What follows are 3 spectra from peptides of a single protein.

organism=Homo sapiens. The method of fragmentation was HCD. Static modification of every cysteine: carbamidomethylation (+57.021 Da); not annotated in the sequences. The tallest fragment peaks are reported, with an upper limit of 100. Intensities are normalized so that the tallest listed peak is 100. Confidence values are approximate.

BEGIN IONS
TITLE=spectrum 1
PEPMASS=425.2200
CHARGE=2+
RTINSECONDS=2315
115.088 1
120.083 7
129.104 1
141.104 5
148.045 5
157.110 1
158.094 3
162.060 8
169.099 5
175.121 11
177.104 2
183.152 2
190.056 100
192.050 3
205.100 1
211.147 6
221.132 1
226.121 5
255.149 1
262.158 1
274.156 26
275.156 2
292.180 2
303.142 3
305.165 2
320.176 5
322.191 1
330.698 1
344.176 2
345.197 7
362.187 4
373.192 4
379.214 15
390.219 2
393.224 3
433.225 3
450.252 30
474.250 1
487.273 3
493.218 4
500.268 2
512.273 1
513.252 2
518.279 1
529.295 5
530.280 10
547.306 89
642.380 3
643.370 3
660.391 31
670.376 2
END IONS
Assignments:
- 175.121: y1+ +R
- 322.191: y2+ +F
- 379.214: y3+ +G
- 450.252: y4+ +A
- 547.306: y5+ +P
- 274.156: y5++
- 660.391: y6+ +L
- 330.698: y6++
- 190.056: b1+ +[+42.0106]-M[+15.9949]
- 303.142: b2+ +L
- 157.110: y1-H2O+
- 158.094: y1-NH3+
- 305.165: y2-NH3+
- 362.187: y3-NH3+
- 433.225: y4-NH3+
- 530.280: y5-NH3+
- 643.370: y6-NH3+
- 162.060: a1+
- 393.224: parent-CH4SO++
- 141.104: int PA-CO
- 169.099: int PA
- 177.104: int GF-CO
- 183.152: int LP-CO
- 205.100: int GF
- 211.147: int LP
- 226.121: int PAG
- 373.192: int PAGF
- 120.083: imm F
Top candidate: [+42.0106]-M[+15.9949]LPAGFR (99%)

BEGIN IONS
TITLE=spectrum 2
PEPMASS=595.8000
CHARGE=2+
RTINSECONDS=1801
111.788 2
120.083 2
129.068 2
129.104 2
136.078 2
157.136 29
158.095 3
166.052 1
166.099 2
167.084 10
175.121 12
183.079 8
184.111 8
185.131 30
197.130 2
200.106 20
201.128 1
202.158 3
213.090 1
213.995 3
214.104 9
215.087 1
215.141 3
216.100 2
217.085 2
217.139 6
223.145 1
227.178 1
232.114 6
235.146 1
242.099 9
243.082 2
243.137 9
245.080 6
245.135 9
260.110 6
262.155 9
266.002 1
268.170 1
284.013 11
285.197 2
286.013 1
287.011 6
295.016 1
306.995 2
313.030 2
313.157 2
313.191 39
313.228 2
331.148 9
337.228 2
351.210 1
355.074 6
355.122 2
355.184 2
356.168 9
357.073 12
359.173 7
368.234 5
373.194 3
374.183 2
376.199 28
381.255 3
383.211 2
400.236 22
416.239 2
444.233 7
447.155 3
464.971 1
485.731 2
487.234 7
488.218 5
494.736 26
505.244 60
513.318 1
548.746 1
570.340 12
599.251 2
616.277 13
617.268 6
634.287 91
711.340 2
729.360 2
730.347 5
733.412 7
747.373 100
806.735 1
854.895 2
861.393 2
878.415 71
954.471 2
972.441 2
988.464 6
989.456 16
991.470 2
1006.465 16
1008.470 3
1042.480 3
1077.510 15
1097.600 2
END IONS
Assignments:
- 175.121: y1+ +R
- 262.155: y2+ +S
- 376.199: y3+ +N
- 505.244: y4+ +E
- 634.287: y5+ +E
- 747.373: y6+ +L
- 878.415: y7+ +M
- 1077.510: y9+ +AQ
- 185.131: b2+ +IA
- 313.191: b3+ +Q
- 444.233: b4+ +M
- 158.095: y1-NH3+
- 359.173: y3-NH3+
- 487.234: y4-H2O+
- 488.218: y4-NH3+
- 616.277: y5-H2O+
- 729.360: y6-H2O+
- 730.347: y6-NH3+
- 861.393: y7-NH3+
- 988.464: y8-H2O+
- 989.456: y8-NH3+
- 494.736: y8-H2O++
- 157.136: a2+
- 285.197: a3+
- 416.239: a4+
- 200.106: int AQ
- 215.141: int LE-CO
- 217.139: int ML-CO
- 232.114: int QM-CO
- 243.137: int LE
- 245.135: int ML
- 260.110: int QM
- 331.148: int AQM
- 373.194: int QML
Top candidate: IAQMLEENSR (99%)

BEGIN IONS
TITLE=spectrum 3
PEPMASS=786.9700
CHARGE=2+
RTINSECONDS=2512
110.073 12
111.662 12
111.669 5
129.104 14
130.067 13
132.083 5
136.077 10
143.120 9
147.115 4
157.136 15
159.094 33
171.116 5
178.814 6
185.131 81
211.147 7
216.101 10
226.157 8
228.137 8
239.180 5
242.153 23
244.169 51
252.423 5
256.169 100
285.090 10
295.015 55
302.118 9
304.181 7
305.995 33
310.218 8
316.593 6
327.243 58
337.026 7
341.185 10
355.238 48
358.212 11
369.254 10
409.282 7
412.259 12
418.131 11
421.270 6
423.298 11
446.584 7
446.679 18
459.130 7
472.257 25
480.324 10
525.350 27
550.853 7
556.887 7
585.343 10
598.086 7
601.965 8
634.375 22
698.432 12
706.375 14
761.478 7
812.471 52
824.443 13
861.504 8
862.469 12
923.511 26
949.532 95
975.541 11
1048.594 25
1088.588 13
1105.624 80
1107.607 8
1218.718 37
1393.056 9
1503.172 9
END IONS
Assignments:
- 147.115: y1+ +K
- 244.169: y2+ +P
- 358.212: y3+ +N
- 472.257: y4+ +N
- 585.343: y5+ +L
- 698.432: y6+ +L
- 812.471: y7+ +N
- 949.532: y8+ +H
- 1048.594: y9+ +V
- 1105.624: y10+ +G
- 1218.718: y11+ +L
- 185.131: b2+ +LA
- 256.169: b3+ +A
- 355.238: b4+ +V
- 525.350: b6+ +LG
- 761.478: b8+ +VH
- 129.104: y1-H2O+
- 226.157: y2-H2O+
- 341.185: y3-NH3+
- 1088.588: y10-NH3+
- 157.136: a2+
- 327.243: a4+
- 143.120: int AV-CO
- 171.116: int AV
- 228.137: int NL
- 242.153: int AAV
- 369.254: int VLGV
- 110.073: imm H
Top candidate: LAAVLGVHNLLNNPK (99%)

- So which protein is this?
  Tropomodulin-2 (TMOD2, Q9NZR1).

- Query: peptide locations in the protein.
  MLPAGFR (45-51), LAAVLGVHNLLNNPK (134-148), IAQMLEENSR (304-313).

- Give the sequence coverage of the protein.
  Coverage 9% (32/351 residues).